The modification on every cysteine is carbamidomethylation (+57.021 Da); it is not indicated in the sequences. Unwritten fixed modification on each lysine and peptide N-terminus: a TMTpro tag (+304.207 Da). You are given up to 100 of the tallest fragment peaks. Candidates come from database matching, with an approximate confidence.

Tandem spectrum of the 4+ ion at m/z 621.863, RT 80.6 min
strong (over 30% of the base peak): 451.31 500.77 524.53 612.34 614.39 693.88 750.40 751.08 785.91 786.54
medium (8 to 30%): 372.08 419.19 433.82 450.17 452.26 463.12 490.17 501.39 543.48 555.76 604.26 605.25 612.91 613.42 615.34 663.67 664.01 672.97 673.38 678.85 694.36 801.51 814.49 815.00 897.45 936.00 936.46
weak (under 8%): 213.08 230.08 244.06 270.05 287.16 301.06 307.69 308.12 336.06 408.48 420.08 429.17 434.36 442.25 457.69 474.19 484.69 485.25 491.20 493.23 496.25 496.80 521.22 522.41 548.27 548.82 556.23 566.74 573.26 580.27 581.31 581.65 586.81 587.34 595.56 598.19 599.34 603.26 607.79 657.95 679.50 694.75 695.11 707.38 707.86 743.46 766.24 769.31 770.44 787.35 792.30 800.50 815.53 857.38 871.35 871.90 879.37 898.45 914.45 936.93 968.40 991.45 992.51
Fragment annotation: 451.31 (y1 +K); 614.39 (y2 +Y); 743.46 (y3 +E); 857.38 (y4 +N); 914.45 (y5 +G); 433.82 (b2²⁺ +EK); 555.76 (b4²⁺ +PF); 612.34 (b5²⁺ +L); 693.88 (b6²⁺ +Y); 750.40 (b7²⁺ +L); 785.91 (b8²⁺ +A); 814.49 (b9²⁺ +G); 936.46 (b11²⁺ +NE); 897.45 (y5-NH3); 452.26 (y1+i); 615.34 (y2+i); 898.45 (y5-NH3+i)
Putative peptide: EKPFLYLAGNEYK
Estimated probability: 99%
Calculated mass: 2483.4246 Da; From protein: Putative secreted protein (KY5_0172, A0A291Q0G6); Protein positions: 247-259; Protein's organism: Streptomyces formicae; Measured neutral mass: 2483.423 Da; Residues whose order the peaks leave open: E1-K2, P3-F4

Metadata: Sample source (organism): Streptomyces formicae. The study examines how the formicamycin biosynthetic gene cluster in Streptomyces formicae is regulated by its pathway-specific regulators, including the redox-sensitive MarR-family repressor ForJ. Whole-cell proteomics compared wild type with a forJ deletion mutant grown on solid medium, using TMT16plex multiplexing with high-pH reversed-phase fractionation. Conditions of this sample: material: whole-cell biomass; medium: SFM agar; time: 5 days growth. Proteolysis: trypsin. Spectra were recorded on Orbitrap Eclipse using CID fragmentation. Fragment masses are of low resolution, good to about 0.5 m/z.